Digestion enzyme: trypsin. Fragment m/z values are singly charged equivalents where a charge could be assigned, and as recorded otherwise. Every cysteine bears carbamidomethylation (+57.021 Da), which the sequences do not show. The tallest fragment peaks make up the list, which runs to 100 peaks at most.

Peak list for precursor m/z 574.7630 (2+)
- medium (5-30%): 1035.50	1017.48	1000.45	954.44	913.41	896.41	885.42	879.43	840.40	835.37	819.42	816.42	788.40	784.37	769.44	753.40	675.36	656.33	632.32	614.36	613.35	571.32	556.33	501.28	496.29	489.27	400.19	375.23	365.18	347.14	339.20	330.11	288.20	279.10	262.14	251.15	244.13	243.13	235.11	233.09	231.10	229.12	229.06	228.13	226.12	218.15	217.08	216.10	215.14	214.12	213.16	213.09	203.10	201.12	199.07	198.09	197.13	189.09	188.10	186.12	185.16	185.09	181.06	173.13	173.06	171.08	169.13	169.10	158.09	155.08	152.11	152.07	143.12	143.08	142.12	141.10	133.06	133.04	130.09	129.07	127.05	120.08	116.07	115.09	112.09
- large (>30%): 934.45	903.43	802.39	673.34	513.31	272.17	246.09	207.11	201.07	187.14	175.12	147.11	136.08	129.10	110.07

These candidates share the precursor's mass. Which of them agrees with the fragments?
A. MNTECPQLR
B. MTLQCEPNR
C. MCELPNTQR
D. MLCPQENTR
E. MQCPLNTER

A
Per candidate, the matched b and y ions number 9 for A, 3 for B, 2 for C, 2 for D and 2 for E.

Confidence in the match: 0.99
What each peak is:
175.12: y1 +R
288.20: y2 +L
513.31: y4 +PQ
673.34: y5 +C
802.39: y6 +E
903.43: y7 +T
1017.48: y8 +N
246.09: b2 +MN
347.14: b3 +T
158.09: y1-NH3
496.29: y4-NH3
784.37: y6-H2O
885.42: y7-H2O
1000.45: y8-NH3
229.06: b2-NH3
330.11: b3-NH3
339.20: int PQL
112.09: imm. R-NH3
133.04: imm. C(cam)